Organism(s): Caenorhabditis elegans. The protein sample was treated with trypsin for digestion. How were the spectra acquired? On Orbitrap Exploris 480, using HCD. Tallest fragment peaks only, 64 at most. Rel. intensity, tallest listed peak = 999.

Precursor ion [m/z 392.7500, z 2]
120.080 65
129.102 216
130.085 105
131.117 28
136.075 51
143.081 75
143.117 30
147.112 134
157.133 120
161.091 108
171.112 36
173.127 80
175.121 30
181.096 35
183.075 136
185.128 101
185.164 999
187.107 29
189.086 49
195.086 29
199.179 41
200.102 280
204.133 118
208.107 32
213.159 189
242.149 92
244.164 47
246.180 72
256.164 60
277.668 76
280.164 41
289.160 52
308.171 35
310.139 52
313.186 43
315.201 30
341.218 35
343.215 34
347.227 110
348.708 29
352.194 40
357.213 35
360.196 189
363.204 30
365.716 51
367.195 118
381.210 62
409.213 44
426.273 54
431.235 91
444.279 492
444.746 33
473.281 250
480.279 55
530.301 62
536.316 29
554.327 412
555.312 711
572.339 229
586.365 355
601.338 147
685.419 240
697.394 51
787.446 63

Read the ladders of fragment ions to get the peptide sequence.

The precursor at m/z 392.7500 with charge 2+ has a neutral mass of 783.485 Da.

y ladder from the C-terminus, baseline water + proton = 19.018:
y1 147.112: +128.094 = K
y2 246.180: +99.068 = V
y3 347.227: +101.047 = T
y4 444.279: +97.052 = P
y5 572.339: +128.060 = Q
y6 685.419: +113.080 = L/I
MH+ - last y ion: 99.07 = V

The b-ion series, read from the N-terminus, with a start of 1.007 (one proton):
b2 213.159: +212.152 = perhaps L/I + V (order unknown)
b3 341.218: +128.059 = Q

Result: VIQPTVK, 783.485 Da (calculated). The masses do not tell L from I, so that choice is not read from the ladders.

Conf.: firm, 99%
Matched peaks:
* 185.16 = a(2)
* 555.31 = y(5)-NH3
* 444.28 = y(4)
* 554.33 = y(5)-H2O
* 685.42 = y(6)
* 572.34 = y(5)
* 129.10 = y(1)-H2O
* 213.16 = b(2)
* 147.11 = y(1)
* 347.23 = y(3)
* 130.09 = y(1)-NH3
* 242.15 = internal IQ
* 277.67 = y(5)-H2O^2+
* 246.18 = y(2)
* 426.27 = y(4)-H2O
* 341.22 = b(3)
* 343.22 = y(6)^2+